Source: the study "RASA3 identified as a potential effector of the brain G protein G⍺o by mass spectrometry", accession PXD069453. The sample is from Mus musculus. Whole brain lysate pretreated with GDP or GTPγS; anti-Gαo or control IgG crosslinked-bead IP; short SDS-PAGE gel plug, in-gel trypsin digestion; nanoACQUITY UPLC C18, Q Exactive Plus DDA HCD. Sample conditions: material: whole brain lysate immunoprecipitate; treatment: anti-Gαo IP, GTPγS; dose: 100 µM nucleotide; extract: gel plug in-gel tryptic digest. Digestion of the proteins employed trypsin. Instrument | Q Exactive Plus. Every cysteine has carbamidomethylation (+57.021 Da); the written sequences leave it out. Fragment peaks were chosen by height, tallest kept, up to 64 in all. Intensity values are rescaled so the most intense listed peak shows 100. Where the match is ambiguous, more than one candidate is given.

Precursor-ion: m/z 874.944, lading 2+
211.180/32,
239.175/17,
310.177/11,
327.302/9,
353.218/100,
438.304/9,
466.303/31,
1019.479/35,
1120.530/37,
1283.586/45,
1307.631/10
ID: [+26.0157]-VLNLYTPVNEFEER
Match confidence: 0.35
Other candidates: -
Peak annotations:
- a2, 211.180
- b2, 239.175
- b3, 353.218
- a4, 438.304
- b4, 466.303
- y8, 1019.479
- y9, 1120.530
- y10, 1283.586